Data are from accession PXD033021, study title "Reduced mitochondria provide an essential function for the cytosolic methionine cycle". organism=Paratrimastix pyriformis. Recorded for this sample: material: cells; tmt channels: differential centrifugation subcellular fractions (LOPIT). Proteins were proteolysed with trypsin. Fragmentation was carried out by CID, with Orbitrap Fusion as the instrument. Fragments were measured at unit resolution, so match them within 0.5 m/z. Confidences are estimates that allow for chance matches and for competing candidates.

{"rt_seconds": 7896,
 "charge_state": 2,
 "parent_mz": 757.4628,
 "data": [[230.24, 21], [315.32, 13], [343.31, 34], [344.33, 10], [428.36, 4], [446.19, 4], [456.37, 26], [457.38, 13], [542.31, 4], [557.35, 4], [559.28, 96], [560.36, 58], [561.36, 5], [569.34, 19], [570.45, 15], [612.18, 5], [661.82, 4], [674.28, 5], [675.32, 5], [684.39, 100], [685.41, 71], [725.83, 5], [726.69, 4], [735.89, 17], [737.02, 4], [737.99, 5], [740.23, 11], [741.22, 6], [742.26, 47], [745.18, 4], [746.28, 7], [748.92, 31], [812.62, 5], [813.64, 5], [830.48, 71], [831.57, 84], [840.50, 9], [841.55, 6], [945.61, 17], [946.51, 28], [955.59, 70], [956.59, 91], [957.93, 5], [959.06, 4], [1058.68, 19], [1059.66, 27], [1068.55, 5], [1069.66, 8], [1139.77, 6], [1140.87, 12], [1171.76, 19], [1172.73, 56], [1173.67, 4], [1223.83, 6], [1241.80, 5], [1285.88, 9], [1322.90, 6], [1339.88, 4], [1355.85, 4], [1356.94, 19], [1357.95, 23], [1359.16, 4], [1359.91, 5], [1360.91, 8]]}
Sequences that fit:
1. [+229.1629]-ILLDGVDIATVR	high, 99%
Modifications: a TMT 6/10/11-plex tag on the N-terminus
Chemical formula: C65[13C]4H121N16[15N]O20
Monoisotopic mass: 1512.9078 Da
Intensity explained: 41%
Bonds covered: 9 of 11
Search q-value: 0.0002
Protein match: Multidrug resistance-associated protein (PAPYR_10083, A0ABQ8U8I9)
Position in protein: 344-355
Organism: Paratrimastix pyriformis
Measured neutral mass: 1512.911 Da
Peak annotations: 684.39 [b4]; 559.28 [y5]; 830.48 [y8]; 955.59 [b7]; 343.31 [b1]; 456.37 [b2]; 569.34 [b3]; 1058.68 [y10]; 1171.76 [y11]; 945.61 [y9]; 315.32 [a1]; 840.50 [b6]; 841.55 [b6 isotope]; 1139.77 [b9]; 674.28 [y6]; 1068.55 [b8]; 542.31 [y5-17]; 446.19 [y4]; 1339.88 [b11]